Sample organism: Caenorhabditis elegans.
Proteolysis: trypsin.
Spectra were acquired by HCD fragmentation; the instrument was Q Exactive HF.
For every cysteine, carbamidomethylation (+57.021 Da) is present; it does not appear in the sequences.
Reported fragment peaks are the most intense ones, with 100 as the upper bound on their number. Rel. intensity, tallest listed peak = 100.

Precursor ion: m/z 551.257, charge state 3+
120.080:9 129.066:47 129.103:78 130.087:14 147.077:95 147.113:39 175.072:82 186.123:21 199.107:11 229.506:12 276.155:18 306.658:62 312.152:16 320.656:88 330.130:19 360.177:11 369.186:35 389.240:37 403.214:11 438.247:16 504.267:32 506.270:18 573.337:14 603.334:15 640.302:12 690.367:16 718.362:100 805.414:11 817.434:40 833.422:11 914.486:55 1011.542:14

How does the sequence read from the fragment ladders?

For the precursor at m/z 551.257 in charge state 3+, the neutral mass is 1650.749 Da.

Reading the y ions from the C-terminus, with water plus a proton (19.018) as the start:
y1 147.113: +128.095 = K
y2 276.155: +129.042 = E
y3 389.240: +113.085 = L/I
y4 504.267: +115.027 = D
y5 603.334: +99.067 = V
y6 718.362: +115.028 = D
y7 817.434: +99.072 = V
y8 914.486: +97.052 = P
y9 1011.542: +97.056 = P
MH+ - last y ion: 640.21 = an open gap

Sequence with mass gaps: [640.21 Da]PPVDVDLEK. Any L could be I.

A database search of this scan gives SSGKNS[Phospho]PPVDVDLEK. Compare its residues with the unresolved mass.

- SSGKNS[Phospho]: calculated 640.222, observed 640.21
Whole peptide: calculated 1650.750 Da, measured 1650.749.

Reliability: 0.98
Peaks accounted for: 129.103 y1-H2O+, 130.087 y1-NH3+, 147.077 a2+, 147.113 y1+, 175.072 b2+, 186.123 int. GK, 276.155 y2+, 320.656 b7-H3PO4++, 330.130 int. DVD, 369.186 b8-H3PO4++, 389.240 y3+, 504.267 y4+, 506.270 y9++, 603.334 y5+, 640.302 b7-H3PO4+, 690.367 y13-H3PO4++, 718.362 y6+, 817.434 y7+, 914.486 y8+, 1011.542 y9+